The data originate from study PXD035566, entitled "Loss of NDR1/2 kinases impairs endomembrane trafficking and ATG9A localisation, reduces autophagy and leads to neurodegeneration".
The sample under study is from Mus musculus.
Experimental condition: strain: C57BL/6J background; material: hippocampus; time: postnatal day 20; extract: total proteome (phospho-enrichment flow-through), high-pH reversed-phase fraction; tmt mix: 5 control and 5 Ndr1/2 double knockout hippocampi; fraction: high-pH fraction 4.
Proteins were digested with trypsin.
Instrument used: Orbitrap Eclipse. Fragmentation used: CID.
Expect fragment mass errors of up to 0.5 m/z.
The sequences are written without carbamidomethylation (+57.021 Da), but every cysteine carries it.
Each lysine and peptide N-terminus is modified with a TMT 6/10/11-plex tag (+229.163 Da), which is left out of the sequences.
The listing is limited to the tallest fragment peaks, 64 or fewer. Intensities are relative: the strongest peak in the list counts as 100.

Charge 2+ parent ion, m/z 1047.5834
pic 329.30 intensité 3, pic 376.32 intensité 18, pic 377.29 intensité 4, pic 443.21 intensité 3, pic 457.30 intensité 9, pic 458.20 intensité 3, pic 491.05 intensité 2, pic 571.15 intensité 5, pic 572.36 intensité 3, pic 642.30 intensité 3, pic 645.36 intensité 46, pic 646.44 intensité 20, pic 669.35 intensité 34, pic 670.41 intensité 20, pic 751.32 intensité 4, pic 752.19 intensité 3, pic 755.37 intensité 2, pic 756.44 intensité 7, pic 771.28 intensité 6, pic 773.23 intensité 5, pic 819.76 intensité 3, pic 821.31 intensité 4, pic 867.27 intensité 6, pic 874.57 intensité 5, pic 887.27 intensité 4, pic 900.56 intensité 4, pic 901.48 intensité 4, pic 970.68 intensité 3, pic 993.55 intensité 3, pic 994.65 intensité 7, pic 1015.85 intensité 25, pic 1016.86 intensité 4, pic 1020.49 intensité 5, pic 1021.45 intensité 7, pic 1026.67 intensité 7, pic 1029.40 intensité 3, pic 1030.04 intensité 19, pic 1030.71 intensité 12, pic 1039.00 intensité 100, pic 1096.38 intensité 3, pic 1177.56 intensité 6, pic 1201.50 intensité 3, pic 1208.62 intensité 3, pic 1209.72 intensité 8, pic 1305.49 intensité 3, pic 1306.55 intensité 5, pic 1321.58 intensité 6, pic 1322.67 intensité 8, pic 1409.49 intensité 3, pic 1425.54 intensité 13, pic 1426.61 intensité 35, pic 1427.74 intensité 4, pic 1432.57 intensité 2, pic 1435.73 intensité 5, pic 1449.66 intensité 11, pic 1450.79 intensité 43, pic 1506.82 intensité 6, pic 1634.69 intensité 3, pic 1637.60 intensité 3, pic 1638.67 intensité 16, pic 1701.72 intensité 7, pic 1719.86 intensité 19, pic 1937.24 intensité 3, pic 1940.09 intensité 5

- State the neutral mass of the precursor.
  Evaluating 2 × (m/z − 1.00728) gives 2093.152 Da.

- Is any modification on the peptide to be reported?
  No modifications to list.

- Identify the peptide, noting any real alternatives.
  VQPDGPASNLLQPGDK (99%)

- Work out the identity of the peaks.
  y4 645.36, b4 669.35, y4 iso1 646.44, y1 376.32, b12 1449.66, b2 457.30, y5-NH3 756.44, b11 1321.58, y1 iso1 377.29, b1 329.30, b2 iso1 458.20, b10 1208.62, y5-H2O 755.37

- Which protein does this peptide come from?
  Leucine-rich repeat-containing protein 7 (Lrrc7, Q80TE7), residues 1437 to 1452.

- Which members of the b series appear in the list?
  b1, b2, b4, b10, b11 and b12.

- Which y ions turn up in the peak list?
  y1 and y4.